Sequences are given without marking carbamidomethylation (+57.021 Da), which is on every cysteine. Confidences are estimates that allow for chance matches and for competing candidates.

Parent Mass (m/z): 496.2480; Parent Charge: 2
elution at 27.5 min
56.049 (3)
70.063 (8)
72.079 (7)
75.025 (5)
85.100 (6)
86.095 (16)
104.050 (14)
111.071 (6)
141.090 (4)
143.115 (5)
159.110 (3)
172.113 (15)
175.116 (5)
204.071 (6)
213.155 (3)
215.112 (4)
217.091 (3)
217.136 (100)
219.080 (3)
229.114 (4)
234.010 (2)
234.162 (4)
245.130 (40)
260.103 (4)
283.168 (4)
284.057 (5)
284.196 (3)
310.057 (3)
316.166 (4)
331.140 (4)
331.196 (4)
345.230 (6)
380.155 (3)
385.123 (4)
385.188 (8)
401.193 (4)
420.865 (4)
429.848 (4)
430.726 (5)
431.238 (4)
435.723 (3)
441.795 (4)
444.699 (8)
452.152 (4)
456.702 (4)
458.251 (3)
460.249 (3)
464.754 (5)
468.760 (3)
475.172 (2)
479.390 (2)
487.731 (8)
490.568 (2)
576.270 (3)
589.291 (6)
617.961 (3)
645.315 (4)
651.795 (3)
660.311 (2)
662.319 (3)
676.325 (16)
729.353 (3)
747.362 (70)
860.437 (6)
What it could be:
- MIASEDIGR, confident
PTMs: none; Elemental formula: C40H70N12O15S; Monoisotopic mass: 990.4804 Da; Explained intensity: 61%; Bond coverage: 7 of 8; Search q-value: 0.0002
Identified fragments:
ion	m/z
a2	217.136
y7	747.362
b2	245.130
immonium L/I	86.095
y6	676.325
immonium M	104.050
prec-NH3²⁺	487.731
b4-H2O	385.188
y3	345.230
y5	589.291
y8	860.437
y1	175.116
y8²⁺	430.726
b3	316.166
y2-NH3	215.112
y4	460.249
y7-H2O	729.353

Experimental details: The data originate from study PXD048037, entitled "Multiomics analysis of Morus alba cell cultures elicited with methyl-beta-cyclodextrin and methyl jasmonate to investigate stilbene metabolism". Sample: Morus alba. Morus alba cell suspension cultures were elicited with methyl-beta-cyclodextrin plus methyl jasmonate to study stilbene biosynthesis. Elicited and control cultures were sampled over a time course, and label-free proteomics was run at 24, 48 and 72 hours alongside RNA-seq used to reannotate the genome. Sample conditions: material: suspension culture cells; extract: total protein, phenol extraction, tryptic digest. The sample was digested using trypsin. Acquisition: CID on 6550 iFunnel Q-TOF LC/MS.